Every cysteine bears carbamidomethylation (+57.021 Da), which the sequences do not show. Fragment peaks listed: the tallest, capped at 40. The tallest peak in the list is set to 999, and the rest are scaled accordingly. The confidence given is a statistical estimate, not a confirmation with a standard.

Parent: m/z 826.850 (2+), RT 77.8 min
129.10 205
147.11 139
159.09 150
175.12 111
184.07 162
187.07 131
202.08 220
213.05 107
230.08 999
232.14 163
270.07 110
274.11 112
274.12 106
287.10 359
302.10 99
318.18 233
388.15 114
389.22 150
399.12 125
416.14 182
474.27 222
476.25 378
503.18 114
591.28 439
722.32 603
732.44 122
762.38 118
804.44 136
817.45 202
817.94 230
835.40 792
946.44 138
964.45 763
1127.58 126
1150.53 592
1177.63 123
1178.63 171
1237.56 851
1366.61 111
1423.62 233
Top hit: NN[Deamidated]GESWELMDSAGNK (highly likely) or N[Deamidated]NGESWELMDSAGNK (less likely)
Molecular formula: C67H101N19O28S
Calculated mass: 1651.6784 Da
Bonds covered: 12 of 14
Species: Homo sapiens
Order taken from the database: N1-N2, G13-N14
Fragment annotation (first sequence):
| m/z | ion |
|---|---|
| 230.08 | b2 |
| 1237.56 | y11 |
| 835.40 | y8 |
| 964.45 | y9 |
| 722.32 | y7 |
| 1150.53 | y10 |
| 591.28 | y6 |
| 476.25 | y5 |
| 287.10 | b3 |
| 318.18 | y3 |
| 1423.62 | y13 |
| 202.08 | a2 |
| 129.10 | y1-H2O |
| 416.14 | b4 |
| 389.22 | y4 |
| 159.09 | immonium W |
| 147.11 | y1 |
| 946.44 | y9-H2O |
| 187.07 | internal GE |
| 399.12 | b4-NH3 |
| 388.15 | a4 |
| 503.18 | b5 |
| 274.11 | internal GES |
| 1366.61 | y12 |
| 270.07 | b3-NH3 |
| 213.05 | b2-NH3 |
| 274.12 | internal SW |
| 302.10 | internal N[Deamidated]GE |

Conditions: The sample originates from Homo sapiens. Sample conditions: material: saliva; clinical group: healthy. Proteolytic enzyme: trypsin. The fragments were produced by HCD.